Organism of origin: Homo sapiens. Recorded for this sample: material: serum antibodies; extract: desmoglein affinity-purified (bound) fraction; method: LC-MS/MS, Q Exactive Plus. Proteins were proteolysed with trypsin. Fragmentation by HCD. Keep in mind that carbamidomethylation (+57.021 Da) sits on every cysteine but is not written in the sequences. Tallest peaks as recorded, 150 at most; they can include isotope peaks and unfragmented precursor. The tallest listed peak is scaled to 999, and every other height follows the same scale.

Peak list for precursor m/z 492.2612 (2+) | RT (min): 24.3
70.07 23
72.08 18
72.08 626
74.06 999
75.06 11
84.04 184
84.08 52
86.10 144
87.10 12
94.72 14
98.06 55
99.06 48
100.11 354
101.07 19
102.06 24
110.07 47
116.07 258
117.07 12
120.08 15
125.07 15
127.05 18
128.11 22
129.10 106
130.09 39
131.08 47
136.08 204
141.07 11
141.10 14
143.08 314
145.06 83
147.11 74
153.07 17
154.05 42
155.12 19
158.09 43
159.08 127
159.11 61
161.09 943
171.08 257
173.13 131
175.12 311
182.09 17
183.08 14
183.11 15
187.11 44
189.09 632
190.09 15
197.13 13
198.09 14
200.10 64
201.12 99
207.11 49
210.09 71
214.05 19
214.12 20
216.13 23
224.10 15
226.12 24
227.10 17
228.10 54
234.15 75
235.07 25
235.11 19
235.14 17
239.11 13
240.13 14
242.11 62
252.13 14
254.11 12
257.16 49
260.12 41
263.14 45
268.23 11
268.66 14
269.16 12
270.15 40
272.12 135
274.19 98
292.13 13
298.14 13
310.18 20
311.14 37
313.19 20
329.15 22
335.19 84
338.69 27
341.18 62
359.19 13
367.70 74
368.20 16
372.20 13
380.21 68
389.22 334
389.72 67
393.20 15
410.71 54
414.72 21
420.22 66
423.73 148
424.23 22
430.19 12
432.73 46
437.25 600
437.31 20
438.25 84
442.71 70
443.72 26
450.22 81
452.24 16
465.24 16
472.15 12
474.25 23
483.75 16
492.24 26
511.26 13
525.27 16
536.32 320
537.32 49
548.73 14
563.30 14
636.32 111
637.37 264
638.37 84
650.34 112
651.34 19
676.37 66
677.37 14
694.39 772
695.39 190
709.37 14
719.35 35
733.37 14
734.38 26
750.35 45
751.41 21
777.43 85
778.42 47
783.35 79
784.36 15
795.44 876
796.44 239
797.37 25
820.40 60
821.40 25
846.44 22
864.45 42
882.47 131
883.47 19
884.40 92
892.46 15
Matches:
1. TSTGTVYVR: 0.99
PTMs: none | Precursor error: -0.5 ppm | Intensity explained: 67% | Bonds covered: 8 of 8 | Protein match: Desmoglein-3 (DSG3, P32926) | Location: 476-484 | Species: Homo sapiens | Residues whose order the peaks leave open: none
Marked peaks: 175.12 y1+, 274.19 y2+, 437.25 y3+, 536.32 y4+, 268.66 y4++, 637.37 y5+, 694.39 y6+, 795.44 y7+, 882.47 y8+, 189.09 b2+, 158.09 y1-NH3+, 257.16 y2-NH3+, 420.22 y3-NH3+, 310.18 y5-H2O++, 676.37 y6-H2O+, 677.37 y6-NH3+, 338.69 y6-H2O++, 777.43 y7-H2O+, 389.22 y7-H2O++, 432.73 y8-H2O++, 171.08 b2-H2O+, 272.12 b3-H2O+, 329.15 b4-H2O+, 430.19 b5-H2O+, 74.06 a1+, 161.09 a2+, 483.75 prec-NH3++, 131.08 int TG-CO, 141.07 int TG-H2O, 159.08 int TG, 173.13 int TV-CO, 183.11 int TV-H2O, 201.12 int TV, 235.14 int VY-CO, 242.11 int TGT-H2O, 260.12 int TGT, 263.14 int VY, 359.19 int TGTV, 72.08 imm V, 136.08 imm Y, 75.06 a1+ M+1, 190.09 b2+ M+1, 389.72 y7-H2O++ M+1, 438.25 y3+ M+1, 537.32 y4+ M+1, 638.37 y5+ M+1, 695.39 y6+ M+1, 796.44 y7+ M+1, 883.47 y8+ M+1